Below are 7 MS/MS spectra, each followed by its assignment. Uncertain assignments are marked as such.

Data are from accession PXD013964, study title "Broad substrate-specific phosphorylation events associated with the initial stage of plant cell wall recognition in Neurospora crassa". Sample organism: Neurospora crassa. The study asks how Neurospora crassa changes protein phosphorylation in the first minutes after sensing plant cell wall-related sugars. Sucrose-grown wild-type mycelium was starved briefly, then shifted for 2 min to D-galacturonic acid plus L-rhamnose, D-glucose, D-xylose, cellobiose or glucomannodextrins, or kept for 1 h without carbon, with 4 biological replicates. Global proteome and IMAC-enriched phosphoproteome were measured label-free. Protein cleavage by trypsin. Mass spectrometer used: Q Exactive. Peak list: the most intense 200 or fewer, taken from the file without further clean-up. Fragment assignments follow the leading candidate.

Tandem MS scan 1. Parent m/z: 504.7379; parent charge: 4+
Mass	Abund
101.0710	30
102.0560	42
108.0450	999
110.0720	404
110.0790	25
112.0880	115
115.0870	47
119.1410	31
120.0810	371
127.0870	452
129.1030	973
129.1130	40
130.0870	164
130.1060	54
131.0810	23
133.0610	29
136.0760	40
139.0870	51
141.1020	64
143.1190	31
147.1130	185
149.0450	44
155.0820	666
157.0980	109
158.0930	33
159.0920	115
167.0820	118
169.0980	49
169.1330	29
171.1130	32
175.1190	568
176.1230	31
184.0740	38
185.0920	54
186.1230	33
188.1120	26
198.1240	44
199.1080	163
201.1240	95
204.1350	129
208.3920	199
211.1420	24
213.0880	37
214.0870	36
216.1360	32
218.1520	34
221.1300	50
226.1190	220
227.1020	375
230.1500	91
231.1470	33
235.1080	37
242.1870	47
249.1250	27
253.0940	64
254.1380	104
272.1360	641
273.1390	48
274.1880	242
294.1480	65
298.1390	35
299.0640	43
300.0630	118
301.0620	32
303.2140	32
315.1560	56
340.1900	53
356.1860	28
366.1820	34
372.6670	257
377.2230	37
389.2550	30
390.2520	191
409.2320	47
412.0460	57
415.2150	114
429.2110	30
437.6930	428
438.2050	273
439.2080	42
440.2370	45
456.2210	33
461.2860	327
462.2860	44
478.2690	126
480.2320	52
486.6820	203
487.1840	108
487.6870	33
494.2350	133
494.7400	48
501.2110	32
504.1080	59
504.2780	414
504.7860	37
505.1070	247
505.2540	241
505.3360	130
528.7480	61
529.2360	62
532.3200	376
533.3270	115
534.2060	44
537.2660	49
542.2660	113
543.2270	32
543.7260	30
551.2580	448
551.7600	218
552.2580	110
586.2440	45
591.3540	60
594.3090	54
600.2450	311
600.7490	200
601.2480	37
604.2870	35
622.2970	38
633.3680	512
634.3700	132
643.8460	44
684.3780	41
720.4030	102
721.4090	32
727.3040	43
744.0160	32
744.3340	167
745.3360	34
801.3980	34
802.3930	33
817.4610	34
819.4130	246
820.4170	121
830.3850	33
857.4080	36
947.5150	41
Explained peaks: [(110.07, "Imm-H"), (112.09, "Imm-R-NH3"), (129.11, "a1"), (158.09, "y1-NH3"), (175.12, "y1"), (176.12, "y1 isotope"), (231.15, "y4(2+)"), (272.14, "b2"), (273.14, "b2 isotope"), (303.21, "y2"), (390.25, "y3"), (409.23, "y8(2+)"), (437.69, "b8-H3PO4(2+)"), (438.21, "b4-H2O"), (439.21, "b4-H2O isotope"), (456.22, "b4"), (461.29, "y4"), (462.29, "y4 isotope"), (486.68, "b8(2+)"), (487.18, "b8(2+) isotope"), (487.69, "b8(2+) 2nd isotope"), (494.24, "b9-H3PO4(2+)"), (494.74, "b9-H3PO4(2+) isotope"), (532.32, "y5"), (533.33, "y5 isotope"), (543.23, "b9(2+)"), (543.73, "b9(2+) isotope"), (551.26, "b10-H3PO4(2+)"), (551.76, "b10-H3PO4(2+) isotope"), (552.26, "b10-H3PO4(2+) 2nd isotope"), (600.25, "b10(2+)"), (600.75, "b10(2+) isotope"), (601.25, "b10(2+) 2nd isotope"), (622.30, "b6-H3PO4"), (633.37, "y6"), (634.37, "y6 isotope"), (720.40, "y7"), (721.41, "y7 isotope"), (817.46, "y8")]
Top hit: RDPSPS[+79.9663]HDINPSTAASKR
Conf.: 65%
Other candidates: RDPS[+79.9663]PSHDINPSTAASKR (prob. 35%)
Taxon: Neurospora crassa | Measured neutral mass: 2014.922 Da

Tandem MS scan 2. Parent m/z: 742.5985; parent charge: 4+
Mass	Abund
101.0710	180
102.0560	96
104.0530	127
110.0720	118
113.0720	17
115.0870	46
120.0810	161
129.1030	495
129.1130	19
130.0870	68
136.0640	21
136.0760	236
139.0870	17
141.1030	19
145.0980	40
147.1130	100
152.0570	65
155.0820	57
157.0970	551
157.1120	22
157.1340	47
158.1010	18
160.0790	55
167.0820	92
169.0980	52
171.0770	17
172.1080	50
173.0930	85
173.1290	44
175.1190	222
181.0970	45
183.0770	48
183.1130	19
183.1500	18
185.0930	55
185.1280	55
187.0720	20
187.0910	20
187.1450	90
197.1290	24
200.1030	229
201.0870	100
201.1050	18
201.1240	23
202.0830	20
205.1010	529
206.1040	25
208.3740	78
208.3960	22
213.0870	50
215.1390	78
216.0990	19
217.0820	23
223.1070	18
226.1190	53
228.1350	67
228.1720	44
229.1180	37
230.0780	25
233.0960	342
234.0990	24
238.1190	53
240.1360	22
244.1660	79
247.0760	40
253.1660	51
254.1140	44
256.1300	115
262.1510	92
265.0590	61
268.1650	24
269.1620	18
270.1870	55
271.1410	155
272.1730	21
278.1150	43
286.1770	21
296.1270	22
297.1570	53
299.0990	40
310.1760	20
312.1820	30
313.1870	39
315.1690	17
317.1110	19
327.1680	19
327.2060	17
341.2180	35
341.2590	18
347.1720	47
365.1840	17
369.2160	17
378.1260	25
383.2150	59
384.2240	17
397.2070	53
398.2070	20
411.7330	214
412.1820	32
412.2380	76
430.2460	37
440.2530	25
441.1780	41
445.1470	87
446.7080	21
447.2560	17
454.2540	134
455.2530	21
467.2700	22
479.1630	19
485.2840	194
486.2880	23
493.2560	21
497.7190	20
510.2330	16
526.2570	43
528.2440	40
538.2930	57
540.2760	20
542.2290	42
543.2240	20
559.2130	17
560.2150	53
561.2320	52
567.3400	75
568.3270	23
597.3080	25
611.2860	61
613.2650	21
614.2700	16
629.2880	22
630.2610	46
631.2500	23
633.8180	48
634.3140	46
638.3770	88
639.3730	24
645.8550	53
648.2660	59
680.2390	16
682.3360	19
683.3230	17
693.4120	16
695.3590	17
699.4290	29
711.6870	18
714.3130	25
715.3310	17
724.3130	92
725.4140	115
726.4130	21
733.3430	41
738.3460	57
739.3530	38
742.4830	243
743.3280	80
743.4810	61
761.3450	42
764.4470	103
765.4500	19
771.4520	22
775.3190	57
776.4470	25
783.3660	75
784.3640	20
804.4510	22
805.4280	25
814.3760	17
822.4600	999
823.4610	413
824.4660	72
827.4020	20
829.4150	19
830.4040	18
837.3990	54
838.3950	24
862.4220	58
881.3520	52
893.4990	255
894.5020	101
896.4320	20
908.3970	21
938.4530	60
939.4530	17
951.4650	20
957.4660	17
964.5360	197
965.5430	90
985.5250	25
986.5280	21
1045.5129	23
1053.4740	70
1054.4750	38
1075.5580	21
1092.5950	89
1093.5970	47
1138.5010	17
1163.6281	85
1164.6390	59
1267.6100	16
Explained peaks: [(101.07, "Imm-Q"), (104.05, "Imm-M"), (110.07, "Imm-H"), (129.11, "Imm-R"), (136.08, "Imm-Y"), (141.10, "internal AP-CO"), (145.10, "internal TA-CO"), (155.08, "internal TA-H2O"), (157.10, "internal PS-CO"), (157.13, "internal IA-CO"), (158.10, "internal PS-CO isotope"), (167.08, "internal PS-H2O"), (169.10, "internal AP"), (172.11, "internal AQ-CO"), (173.09, "internal TA"), (173.13, "internal SL-CO"), (175.12, "y1"), (183.11, "internal SL-H2O"), (185.09, "internal PS"), (185.13, "internal IA"), (187.15, "internal TI-CO"), (197.13, "internal TI-H2O"), (200.10, "internal AQ"), (201.11, "internal AQ isotope"), (201.12, "internal SL"), (202.08, "internal GGS"), (205.10, "a2"), (206.10, "a2 isotope"), (215.14, "internal TI"), (230.08, "internal DGG"), (233.10, "b2"), (234.10, "b2 isotope"), (238.12, "internal APS-H2O"), (240.14, "internal AAP"), (247.08, "internal MD"), (256.13, "internal APS"), (265.06, "internal PS[+79.9663]"), (268.17, "internal ATI-H2O"), (271.14, "internal AQA"), (286.18, "internal ATI"), (312.18, "y2"), (313.19, "internal IAQ"), (315.17, "internal GGSL"), (317.11, "internal DGGS"), (327.17, "internal AAPS"), (327.21, "internal AIAA"), (369.22, "internal PSAI"), (383.22, "y3"), (384.22, "internal IAQA"), (411.73, "y8(2+)"), (412.24, "y8(2+) isotope"), (440.25, "internal PSAIA"), (447.26, "y9(2+)"), (454.25, "y4"), (455.25, "y4 isotope"), (479.16, "b4"), (538.29, "y11-NH3(2+)"), (567.34, "y5"), (638.38, "y6"), (680.24, "b7"), (725.41, "y7"), (726.41, "y7 isotope"), (738.35, "precursor-NH3(4+)"), (775.32, "b8-H2O"), (804.45, "y8-H2O"), (805.43, "y8-NH3"), (822.46, "y8"), (823.46, "y8 isotope"), (824.47, "y8 2nd isotope"), (830.40, "y25(3+)"), (893.50, "y9"), (894.50, "y9 isotope"), (964.54, "y10"), (965.54, "y10 isotope"), (1075.56, "y11-NH3"), (1092.60, "y11"), (1093.60, "y11 isotope"), (1163.63, "y12"), (1164.64, "y12 isotope")]
Top hit: TMMDGGSLPS[+79.9663]PTYTATIAQAAPSAIAAHR
Conf.: 35%
Other candidates: TMMDGGS[+79.9663]LPSPTYTATIAQAAPSAIAAHR (prob. 25%); TMMDGGSLPSPTY[+79.9663]TATIAQAAPSAIAAHR (prob. 15%)
Measured neutral mass: 2966.365 Da

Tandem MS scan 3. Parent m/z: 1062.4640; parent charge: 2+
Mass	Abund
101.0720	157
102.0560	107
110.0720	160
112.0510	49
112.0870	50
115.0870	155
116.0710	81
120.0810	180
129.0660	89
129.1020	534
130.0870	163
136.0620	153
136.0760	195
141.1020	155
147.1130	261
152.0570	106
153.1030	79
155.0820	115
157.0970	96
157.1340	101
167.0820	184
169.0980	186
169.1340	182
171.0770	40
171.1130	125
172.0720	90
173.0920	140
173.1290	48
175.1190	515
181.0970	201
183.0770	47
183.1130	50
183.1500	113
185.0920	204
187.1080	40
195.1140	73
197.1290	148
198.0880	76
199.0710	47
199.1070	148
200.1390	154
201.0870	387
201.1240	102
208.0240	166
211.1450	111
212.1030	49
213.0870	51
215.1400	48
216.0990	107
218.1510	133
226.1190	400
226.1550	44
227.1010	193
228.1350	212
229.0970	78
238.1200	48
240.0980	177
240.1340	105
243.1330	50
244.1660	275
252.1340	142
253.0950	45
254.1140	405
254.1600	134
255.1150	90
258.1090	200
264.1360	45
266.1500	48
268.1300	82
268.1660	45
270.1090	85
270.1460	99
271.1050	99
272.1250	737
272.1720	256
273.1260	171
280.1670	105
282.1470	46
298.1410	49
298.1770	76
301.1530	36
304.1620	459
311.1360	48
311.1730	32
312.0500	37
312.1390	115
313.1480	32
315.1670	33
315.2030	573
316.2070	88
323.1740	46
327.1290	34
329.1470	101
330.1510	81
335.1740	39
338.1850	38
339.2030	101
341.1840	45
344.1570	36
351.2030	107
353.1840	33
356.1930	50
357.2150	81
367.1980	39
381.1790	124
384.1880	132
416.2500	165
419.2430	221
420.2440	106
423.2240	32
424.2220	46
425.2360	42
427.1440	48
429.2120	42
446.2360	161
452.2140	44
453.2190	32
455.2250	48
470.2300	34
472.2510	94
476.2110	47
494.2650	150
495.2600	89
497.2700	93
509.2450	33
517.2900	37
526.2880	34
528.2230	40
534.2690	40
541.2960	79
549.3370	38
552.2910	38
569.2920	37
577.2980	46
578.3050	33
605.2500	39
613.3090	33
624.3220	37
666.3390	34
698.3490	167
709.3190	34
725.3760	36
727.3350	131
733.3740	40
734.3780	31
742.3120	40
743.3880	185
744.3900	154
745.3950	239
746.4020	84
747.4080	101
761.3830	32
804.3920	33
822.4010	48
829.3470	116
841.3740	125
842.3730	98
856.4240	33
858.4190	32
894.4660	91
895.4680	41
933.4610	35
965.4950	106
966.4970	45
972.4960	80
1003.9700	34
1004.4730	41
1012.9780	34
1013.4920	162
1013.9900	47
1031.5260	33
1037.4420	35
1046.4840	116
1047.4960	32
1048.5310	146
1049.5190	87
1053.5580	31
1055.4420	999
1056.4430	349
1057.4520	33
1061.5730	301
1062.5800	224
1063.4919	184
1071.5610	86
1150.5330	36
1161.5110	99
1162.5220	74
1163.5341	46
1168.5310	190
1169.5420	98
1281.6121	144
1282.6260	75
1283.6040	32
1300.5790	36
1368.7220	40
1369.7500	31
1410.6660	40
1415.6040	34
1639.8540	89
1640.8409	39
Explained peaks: [(102.06, "Imm-E"), (110.07, "Imm-H"), (112.09, "Imm-R-NH3"), (175.12, "y1"), (258.11, "b3-H3PO4"), (304.16, "y2"), (329.15, "b4-H3PO4"), (476.21, "y4"), (528.22, "y9(2+)"), (605.25, "y5"), (742.31, "y6"), (829.35, "y7"), (858.42, "b9-H3PO4"), (1055.44, "y9"), (1056.44, "y9 isotope"), (1057.45, "y9 2nd isotope"), (1168.53, "y10"), (1169.54, "y10 isotope"), (1281.61, "y11"), (1282.63, "y11 isotope"), (1410.67, "y12")]
Top hit: S[+79.9663]STASSLELIPESHEGDER
Conf.: 70%
Other candidates: SSTAS[+79.9663]SLELIPESHEGDER (prob. 10%); SSTASS[+79.9663]LELIPESHEGDER (prob. 5%)
Measured neutral mass: 2122.913 Da

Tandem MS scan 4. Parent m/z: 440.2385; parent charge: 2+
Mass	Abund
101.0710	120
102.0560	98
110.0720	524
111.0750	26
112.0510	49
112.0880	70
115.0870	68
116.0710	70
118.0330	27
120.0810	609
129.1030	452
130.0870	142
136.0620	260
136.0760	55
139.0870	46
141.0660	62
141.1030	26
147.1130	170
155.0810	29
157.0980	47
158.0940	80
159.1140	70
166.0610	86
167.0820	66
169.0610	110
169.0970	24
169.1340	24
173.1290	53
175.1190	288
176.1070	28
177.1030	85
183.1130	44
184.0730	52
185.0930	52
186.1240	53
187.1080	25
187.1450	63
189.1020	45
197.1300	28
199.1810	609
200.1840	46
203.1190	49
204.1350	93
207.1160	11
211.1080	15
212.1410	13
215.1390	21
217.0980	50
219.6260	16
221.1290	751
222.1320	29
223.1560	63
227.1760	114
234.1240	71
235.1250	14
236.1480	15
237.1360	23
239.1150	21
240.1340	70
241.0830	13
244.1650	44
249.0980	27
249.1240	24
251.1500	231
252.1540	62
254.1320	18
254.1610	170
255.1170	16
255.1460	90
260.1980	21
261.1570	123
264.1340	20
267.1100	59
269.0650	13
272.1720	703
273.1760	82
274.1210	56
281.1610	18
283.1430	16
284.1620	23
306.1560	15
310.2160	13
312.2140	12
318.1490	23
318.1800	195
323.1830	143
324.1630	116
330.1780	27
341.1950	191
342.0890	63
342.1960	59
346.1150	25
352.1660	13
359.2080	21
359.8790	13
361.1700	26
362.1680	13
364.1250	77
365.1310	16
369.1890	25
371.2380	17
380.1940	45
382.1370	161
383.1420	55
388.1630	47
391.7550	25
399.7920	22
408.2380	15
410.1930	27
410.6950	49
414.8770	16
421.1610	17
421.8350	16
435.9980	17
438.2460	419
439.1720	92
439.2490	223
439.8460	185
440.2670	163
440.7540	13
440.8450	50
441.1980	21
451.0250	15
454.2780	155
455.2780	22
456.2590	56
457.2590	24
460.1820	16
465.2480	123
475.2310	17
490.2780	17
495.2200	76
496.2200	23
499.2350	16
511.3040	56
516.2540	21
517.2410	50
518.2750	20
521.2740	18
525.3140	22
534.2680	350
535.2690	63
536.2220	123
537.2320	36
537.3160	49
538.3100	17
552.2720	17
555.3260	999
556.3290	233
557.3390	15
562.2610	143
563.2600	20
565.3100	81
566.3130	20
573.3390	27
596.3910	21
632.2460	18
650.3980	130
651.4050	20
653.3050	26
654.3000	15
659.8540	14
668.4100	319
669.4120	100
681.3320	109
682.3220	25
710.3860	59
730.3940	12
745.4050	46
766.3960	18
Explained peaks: [(112.09, "Imm-R-NH3"), (158.09, "y1-NH3"), (175.12, "y1"), (199.18, "a2"), (200.18, "a2 isotope"), (227.18, "b2"), (254.16, "y2-H2O"), (255.15, "y2-NH3"), (272.17, "y2"), (273.18, "y2 isotope"), (310.22, "b3-H2O"), (318.15, "y5-H2O(2+)"), (341.20, "y3-H3PO4"), (342.20, "y3-H3PO4 isotope"), (364.13, "internal TLS[+79.9663]-H2O"), (365.13, "internal TLS[+79.9663]-H2O isotope"), (382.14, "internal TLS[+79.9663]"), (383.14, "internal TLS[+79.9663] isotope"), (421.16, "y3-H2O"), (454.28, "y4-H3PO4"), (455.28, "y4-H3PO4 isotope"), (495.22, "internal LTLS[+79.9663]"), (496.22, "internal LTLS[+79.9663] isotope"), (555.33, "y5-H3PO4"), (556.33, "y5-H3PO4 isotope"), (653.31, "y5"), (668.41, "y6-H3PO4"), (669.41, "y6-H3PO4 isotope"), (766.40, "y6")]
Top hit: ILTLS[+79.9663]PR
Conf.: 99%
Taxon: Neurospora crassa | Measured neutral mass: 878.462 Da

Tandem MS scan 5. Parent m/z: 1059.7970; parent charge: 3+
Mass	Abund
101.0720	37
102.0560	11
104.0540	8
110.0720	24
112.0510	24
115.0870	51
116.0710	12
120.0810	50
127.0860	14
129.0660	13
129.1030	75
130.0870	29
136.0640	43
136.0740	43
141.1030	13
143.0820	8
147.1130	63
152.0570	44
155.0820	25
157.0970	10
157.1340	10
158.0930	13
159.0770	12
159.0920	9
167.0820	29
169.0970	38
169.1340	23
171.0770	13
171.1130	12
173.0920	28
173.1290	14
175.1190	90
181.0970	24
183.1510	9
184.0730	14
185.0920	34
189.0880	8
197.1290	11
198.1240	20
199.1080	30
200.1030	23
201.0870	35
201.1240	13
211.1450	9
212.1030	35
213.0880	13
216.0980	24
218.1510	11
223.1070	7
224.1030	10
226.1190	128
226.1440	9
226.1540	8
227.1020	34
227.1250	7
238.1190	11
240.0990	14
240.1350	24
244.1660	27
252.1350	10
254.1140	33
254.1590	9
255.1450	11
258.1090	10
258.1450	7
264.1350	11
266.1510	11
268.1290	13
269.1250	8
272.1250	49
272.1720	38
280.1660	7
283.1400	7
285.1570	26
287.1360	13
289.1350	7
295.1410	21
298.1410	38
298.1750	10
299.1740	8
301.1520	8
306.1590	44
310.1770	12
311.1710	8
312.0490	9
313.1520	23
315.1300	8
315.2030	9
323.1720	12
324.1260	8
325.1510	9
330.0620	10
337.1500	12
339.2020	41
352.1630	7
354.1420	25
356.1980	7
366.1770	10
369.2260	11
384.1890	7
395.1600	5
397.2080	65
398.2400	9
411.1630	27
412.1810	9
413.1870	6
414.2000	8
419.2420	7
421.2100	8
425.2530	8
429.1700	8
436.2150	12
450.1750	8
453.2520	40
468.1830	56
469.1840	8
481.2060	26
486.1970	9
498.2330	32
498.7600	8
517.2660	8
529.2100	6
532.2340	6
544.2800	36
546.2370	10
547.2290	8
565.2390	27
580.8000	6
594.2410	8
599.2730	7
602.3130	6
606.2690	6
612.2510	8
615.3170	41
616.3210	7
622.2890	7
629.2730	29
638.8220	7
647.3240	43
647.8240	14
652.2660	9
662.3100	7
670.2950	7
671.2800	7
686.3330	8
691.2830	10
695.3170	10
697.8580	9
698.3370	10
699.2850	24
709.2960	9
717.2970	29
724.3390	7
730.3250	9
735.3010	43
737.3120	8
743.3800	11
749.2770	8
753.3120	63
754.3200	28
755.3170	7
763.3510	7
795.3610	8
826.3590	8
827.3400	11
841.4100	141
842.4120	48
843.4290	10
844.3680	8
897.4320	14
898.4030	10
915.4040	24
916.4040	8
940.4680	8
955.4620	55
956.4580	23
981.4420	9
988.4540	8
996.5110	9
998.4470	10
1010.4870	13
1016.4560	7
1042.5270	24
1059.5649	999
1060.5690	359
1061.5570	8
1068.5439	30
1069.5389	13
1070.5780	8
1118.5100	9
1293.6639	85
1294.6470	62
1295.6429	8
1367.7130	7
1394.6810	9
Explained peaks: [(101.07, "Imm-Q"), (102.06, "Imm-E"), (104.05, "Imm-M"), (120.08, "Imm-F"), (129.10, "y1-H2O"), (130.09, "y1-NH3"), (136.07, "Imm-Y"), (147.11, "y1"), (171.08, "b2-H2O"), (189.09, "b2"), (199.11, "y3(2+)"), (200.10, "internal GAA"), (212.10, "internal GGP"), (216.10, "internal GGT"), (258.11, "b3-H2O"), (269.13, "internal GGGP"), (287.14, "internal TAN"), (298.14, "internal PEA"), (310.18, "y2"), (313.15, "internal TPGG"), (315.13, "b4-H2O"), (339.20, "internal PQL"), (384.19, "internal PGGTA"), (397.21, "y3"), (412.18, "internal NPEA"), (421.21, "y7(2+)"), (429.17, "b6-H2O"), (486.20, "b7-H2O"), (498.23, "internal PGGTAN"), (544.28, "y4"), (615.32, "y5"), (616.32, "y5 isotope"), (638.82, "y11-NH3(2+)"), (647.32, "y11(2+)"), (647.82, "y11(2+) isotope"), (841.41, "y7"), (842.41, "y7 isotope"), (897.43, "y17-H3PO4(2+)"), (955.46, "y8"), (956.46, "y8 isotope"), (1068.54, "y9"), (1069.54, "y9 isotope"), (1293.66, "y11")]
Top hit: STSGGGGPSTPGGTANMSGAAT[+79.9663]PQLNPEAFSYK
Conf.: 45%
Other candidates: STSGGGGPSTPGGTANMS[+79.9663]GAATPQLNPEAFSYK (prob. 15%); STSGGGGPST[+79.9663]PGGTANMSGAATPQLNPEAFSYK (prob. 10%); STSGGGGPS[+79.9663]TPGGTANMSGAATPQLNPEAFSYK (prob. 5%)
Measured neutral mass: 3176.369 Da

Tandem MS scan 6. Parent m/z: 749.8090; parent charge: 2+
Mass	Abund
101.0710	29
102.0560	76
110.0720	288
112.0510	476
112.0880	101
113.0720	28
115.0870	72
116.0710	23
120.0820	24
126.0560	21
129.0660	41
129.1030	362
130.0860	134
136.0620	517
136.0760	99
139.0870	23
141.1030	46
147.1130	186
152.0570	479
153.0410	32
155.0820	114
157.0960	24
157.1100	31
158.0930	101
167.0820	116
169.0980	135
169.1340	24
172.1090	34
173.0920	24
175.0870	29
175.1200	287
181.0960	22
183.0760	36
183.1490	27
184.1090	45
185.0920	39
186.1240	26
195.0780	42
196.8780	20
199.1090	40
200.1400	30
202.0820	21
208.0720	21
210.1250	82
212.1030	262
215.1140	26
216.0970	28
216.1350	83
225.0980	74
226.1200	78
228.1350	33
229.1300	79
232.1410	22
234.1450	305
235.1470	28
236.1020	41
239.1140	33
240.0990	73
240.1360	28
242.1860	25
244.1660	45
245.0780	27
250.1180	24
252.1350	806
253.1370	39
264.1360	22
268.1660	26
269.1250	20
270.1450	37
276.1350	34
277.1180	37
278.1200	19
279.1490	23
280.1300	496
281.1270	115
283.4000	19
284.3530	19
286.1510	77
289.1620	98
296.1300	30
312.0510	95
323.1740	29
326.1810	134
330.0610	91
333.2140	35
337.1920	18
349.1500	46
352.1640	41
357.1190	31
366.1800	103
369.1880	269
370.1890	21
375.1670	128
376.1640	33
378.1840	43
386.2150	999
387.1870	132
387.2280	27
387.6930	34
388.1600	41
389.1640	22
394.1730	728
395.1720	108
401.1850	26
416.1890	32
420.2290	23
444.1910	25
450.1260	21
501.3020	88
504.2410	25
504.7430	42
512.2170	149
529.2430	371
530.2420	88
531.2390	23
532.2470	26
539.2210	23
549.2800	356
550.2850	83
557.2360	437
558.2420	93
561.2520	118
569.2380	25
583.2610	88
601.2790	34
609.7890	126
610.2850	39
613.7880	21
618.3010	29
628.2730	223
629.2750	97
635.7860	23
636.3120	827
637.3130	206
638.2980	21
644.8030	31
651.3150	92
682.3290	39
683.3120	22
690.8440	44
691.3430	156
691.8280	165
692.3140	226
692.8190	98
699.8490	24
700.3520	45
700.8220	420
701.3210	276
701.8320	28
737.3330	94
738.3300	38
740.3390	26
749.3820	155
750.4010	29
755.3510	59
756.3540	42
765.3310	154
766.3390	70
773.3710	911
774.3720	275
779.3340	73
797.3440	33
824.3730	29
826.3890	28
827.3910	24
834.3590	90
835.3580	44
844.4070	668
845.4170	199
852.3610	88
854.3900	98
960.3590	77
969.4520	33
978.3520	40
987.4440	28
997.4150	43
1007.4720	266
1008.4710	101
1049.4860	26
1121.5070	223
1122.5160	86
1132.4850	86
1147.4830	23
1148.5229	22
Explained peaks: [(110.07, "Imm-H"), (112.09, "Imm-R-NH3"), (136.08, "Imm-Y"), (155.08, "internal PG"), (157.11, "y1-H2O"), (158.09, "y1-NH3"), (175.12, "y1"), (183.08, "b2-H3PO4"), (184.11, "internal PN-CO"), (212.10, "internal PN"), (215.11, "y2-NH3"), (225.10, "internal HS"), (232.14, "y2"), (280.13, "b3-H3PO4"), (289.16, "y3"), (349.15, "internal NYA"), (369.19, "y4-NH3"), (370.19, "y4-NH3 isotope"), (375.17, "internal PNY"), (378.18, "y7-H2O(2+)"), (386.22, "y4"), (387.19, "y7(2+)"), (388.16, "internal HSY"), (389.16, "internal HSY isotope"), (394.17, "b4-H3PO4"), (504.24, "y9(2+)"), (532.25, "y5-NH3"), (549.28, "y5"), (550.29, "y5 isotope"), (557.24, "b5-H3PO4"), (558.24, "b5-H3PO4 isotope"), (583.26, "internal PNYAH"), (601.28, "y11-NH3(2+)"), (609.79, "y11(2+)"), (610.29, "y11(2+) isotope"), (618.30, "y6-H2O"), (628.27, "b6-H3PO4"), (629.28, "b6-H3PO4 isotope"), (636.31, "y6"), (637.31, "y6 isotope"), (700.82, "precursor-H3PO4(2+)"), (701.32, "precursor-H3PO4(2+) isotope"), (755.35, "y7-H2O"), (756.35, "y7-H2O isotope"), (765.33, "b7-H3PO4"), (766.34, "b7-H3PO4 isotope"), (773.37, "y7"), (774.37, "y7 isotope"), (826.39, "y8-H2O"), (827.39, "y8-H2O isotope"), (844.41, "y8"), (845.42, "y8 isotope"), (852.36, "b8-H3PO4"), (1007.47, "y9"), (1008.47, "y9 isotope"), (1121.51, "y10"), (1122.52, "y10 isotope")]
Top hit: [+42.0106]-AS[+79.9663]PNYAHSYPGGR
Conf.: 99%
Taxon: Neurospora crassa | Measured neutral mass: 1497.603 Da

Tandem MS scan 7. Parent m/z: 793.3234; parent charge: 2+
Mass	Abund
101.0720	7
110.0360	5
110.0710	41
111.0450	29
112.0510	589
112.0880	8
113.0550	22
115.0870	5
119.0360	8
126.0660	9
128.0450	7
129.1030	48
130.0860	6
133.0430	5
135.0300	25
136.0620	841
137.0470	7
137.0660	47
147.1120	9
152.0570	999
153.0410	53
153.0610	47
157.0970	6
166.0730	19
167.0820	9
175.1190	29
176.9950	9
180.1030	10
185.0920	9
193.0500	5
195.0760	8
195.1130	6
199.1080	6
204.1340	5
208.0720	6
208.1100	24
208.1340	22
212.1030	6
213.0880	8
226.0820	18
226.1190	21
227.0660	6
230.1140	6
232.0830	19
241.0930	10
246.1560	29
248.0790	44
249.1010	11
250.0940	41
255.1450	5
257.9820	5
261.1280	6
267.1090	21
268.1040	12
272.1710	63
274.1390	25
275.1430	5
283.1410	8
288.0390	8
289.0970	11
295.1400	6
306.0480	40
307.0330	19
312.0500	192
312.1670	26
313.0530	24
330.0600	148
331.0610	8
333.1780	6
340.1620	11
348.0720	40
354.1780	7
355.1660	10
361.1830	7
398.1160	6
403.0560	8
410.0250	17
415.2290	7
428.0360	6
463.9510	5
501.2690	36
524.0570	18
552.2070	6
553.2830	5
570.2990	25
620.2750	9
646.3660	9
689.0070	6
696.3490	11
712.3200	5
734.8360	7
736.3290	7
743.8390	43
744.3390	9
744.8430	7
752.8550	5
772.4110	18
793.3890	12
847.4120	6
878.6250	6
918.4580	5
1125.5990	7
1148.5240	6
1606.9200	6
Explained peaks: [(129.10, "y1-H2O"), (130.09, "y1-NH3"), (147.11, "y1"), (241.09, "b4-H2O"), (333.18, "y3"), (340.16, "b5-H2O"), (501.27, "y5")]
Top hit: GGSGVDDASAST[+79.9663]PAADK
Conf.: 30%
Other candidates: GGSGVDDASAS[+79.9663]TPAADK (prob. 15%); GGSGVDDAS[+79.9663]ASTPAADK (prob. 10%)
Measured neutral mass: 1584.632 Da